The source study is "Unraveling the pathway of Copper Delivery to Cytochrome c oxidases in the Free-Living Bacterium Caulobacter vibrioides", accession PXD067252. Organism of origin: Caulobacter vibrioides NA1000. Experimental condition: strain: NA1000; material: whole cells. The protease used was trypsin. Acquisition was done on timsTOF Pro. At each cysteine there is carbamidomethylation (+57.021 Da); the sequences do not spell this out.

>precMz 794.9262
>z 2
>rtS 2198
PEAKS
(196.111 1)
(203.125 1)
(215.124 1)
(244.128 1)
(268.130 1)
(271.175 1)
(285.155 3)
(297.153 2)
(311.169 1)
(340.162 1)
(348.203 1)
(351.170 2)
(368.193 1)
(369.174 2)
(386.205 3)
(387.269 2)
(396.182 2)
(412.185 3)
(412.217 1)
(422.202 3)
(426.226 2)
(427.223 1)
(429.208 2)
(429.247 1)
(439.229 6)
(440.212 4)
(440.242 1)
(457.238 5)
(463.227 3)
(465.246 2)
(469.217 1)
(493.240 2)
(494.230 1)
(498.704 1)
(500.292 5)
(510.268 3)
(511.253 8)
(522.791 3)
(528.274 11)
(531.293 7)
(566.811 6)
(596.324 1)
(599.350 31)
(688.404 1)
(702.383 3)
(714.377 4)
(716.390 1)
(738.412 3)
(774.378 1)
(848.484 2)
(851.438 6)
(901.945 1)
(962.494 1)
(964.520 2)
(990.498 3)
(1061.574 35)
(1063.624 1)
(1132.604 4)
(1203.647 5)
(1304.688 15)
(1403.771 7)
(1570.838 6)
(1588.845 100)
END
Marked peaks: 387.269 y3 | 599.350 y5 | 714.377 y6 | 851.438 y7 | 426.226 y7++ | 964.520 y8 | 1061.574 y9 | 531.293 y9++ | 1132.604 y10 | 566.811 y10++ | 1203.647 y11 | 1304.688 y12 | 1403.771 y13 | 702.383 y13++ | 285.155 b3 | 386.205 b4 | 457.238 b5 | 528.274 b6 | 738.412 b8 | 990.498 b10 | 271.175 y2-NH3 | 268.130 b3-NH3 | 368.193 b4-H2O | 369.174 b4-NH3 | 439.229 b5-H2O | 440.212 b5-NH3 | 510.268 b6-H2O | 511.253 b6-NH3 | 429.247 a5 | 1588.845 precursor | 244.128 internal-TAA | 348.203 internal-PIH | 463.227 internal-PIHD
Proposed sequence: ANVTAAPIHDPDVIR [high]
Chemical formula: C69H113N21O22; Matched intensity: 84%; Backbone bonds with an ion: 10 of 14; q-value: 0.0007; Protein: Malonyl CoA-acyl carrier protein transacylase (CCNA_01746, A0A0H3C853); Organism: Caulobacter vibrioides; Observed mass: 1587.838 Da; Specificity: one end was not made by the enzyme; Order not shown by the fragments: A1-N2, P11-D12, V13-R15